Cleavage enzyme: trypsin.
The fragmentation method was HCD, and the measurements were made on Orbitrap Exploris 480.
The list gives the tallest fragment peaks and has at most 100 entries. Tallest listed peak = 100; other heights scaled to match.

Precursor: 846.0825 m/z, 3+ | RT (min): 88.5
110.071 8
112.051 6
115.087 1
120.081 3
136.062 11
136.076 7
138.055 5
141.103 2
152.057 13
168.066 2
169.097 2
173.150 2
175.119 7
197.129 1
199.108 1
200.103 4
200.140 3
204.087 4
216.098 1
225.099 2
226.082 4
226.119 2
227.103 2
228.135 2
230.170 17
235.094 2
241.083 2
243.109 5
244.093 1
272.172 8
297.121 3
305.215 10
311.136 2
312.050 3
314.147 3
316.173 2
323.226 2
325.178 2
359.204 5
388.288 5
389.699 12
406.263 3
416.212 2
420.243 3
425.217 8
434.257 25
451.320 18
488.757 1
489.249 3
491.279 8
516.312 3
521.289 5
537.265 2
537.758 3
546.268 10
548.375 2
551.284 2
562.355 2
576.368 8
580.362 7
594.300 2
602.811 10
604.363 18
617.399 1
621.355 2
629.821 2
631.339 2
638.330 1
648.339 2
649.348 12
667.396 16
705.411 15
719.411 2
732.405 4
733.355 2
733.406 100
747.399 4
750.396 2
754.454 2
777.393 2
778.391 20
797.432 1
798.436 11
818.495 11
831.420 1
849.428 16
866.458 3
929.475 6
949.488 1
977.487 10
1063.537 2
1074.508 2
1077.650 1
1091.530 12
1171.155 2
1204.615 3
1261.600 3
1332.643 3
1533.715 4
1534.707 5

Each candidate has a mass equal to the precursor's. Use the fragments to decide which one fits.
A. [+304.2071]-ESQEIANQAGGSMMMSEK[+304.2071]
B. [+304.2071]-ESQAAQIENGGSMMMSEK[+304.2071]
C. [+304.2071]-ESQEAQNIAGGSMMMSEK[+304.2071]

Result: C, [+304.2071]-ESQEAQNIAGGSMMMSEK[+304.2071].

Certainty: almost certain
Fragment matches:
intact tag	305.215
int(AQN)	314.147
a1	406.263
b1	434.257
y1	451.320
b2	521.289
y2-H2O	562.355
y2	580.362
a3	621.355
b3-H2O	631.339
b3	649.348
y3	667.396
a4	750.396
b4	778.391
y4	798.436
b5-H2O	831.420
b5	849.428
y5	929.475
a6	949.488
b6	977.487
a7	1063.537
b7-NH3	1074.508
b7	1091.530
b8	1204.615
y9	1261.600